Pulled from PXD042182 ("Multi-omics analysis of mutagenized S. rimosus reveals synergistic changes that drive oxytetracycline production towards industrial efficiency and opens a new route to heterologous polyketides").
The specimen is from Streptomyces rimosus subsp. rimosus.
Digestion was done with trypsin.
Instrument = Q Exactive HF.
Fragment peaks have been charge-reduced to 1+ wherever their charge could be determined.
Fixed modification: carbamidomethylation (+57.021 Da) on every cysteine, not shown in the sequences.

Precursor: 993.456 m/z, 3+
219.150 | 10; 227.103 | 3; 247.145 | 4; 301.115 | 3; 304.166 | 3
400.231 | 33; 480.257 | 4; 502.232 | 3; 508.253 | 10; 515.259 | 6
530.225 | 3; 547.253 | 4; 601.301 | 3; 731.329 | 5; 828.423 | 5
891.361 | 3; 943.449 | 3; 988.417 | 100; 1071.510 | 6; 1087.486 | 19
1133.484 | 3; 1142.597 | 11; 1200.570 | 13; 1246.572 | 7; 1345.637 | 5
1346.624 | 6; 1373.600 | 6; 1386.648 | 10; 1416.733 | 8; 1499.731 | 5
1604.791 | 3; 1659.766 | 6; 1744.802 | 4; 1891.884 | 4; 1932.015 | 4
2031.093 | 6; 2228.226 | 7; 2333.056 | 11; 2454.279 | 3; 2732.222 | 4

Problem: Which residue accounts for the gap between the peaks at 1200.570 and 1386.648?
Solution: Peak-to-peak difference 186.078; matches tryptophan (W), residue mass 186.079.

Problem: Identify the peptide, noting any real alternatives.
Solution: VFGENVGYGTTGHCLWLVPCTDDGPAR
How sure: 99%
Other contenders: none found

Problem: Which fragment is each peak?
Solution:
ion	m/z
y9	988.42
y4	400.23
y10	1087.49
y11	1200.57
y21	2333.06
y12	1386.65
a2	219.15
y5	515.26
y14	1659.77
y13	1499.73
y7	731.33
b2	247.15
b5	547.25
y25	2732.22
b17	1891.88
b5-17	530.23
b3	304.17
y8	891.36
internal GEN	301.12

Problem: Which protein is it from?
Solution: Glyoxalase-like domain protein (SRIMR7_06465, A0ABY3YUS9), residues 33 to 59.

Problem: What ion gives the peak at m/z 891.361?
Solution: It is y8 at m/z 891.361: the last 8 residues (CTDDGPAR), charge 1+.

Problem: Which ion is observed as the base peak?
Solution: m/z 988.417 is due to y9, that is, the last 9 residues (PCTDDGPAR), charge 1+.

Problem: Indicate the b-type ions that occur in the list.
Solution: b2, b3, b5 and b17.